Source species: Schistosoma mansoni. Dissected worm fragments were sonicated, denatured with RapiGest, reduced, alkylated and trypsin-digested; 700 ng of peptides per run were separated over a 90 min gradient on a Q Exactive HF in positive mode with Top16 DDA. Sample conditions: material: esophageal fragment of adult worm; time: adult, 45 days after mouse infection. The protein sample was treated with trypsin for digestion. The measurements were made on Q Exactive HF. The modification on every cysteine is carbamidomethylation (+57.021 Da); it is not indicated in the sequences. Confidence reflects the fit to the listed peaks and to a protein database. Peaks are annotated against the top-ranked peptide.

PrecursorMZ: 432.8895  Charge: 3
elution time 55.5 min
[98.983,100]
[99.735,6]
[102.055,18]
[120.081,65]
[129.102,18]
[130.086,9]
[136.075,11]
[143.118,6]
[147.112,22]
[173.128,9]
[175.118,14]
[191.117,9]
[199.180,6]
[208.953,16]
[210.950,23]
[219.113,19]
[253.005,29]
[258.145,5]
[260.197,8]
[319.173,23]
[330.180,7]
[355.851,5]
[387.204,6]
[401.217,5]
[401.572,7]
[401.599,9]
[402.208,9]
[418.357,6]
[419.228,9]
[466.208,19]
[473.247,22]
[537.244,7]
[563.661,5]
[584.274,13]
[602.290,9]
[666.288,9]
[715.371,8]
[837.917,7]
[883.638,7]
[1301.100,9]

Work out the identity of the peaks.
* 175.118 = y1+ +R
* 319.173 = y3+ +SG
* 466.208 = y4+ +M(ox)
* 537.244 = y5+ +A
* 666.288 = y6+ +E
* 219.113 = b2+ +FA
* 402.208 = y4-CH4SO+
* 473.247 = y5-CH4SO+
* 602.290 = y6-CH4SO+
* 715.371 = y7-CH4SO+
* 387.204 = b4-H2O+
* 191.117 = a2+
* 258.145 = int(AVS)
* 102.055 = imm E
* 120.081 = imm F

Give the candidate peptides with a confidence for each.
FAVSLLEAM(ox)SGR (0.99)

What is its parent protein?
Malate dehydrogenase (G4VBJ0), residues 259 to 270.

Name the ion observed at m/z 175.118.
The peak at m/z 175.118 comes from y1+, that is, the last residue (R), charge 1+.

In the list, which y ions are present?
y1, y3, y4, y5 and y6.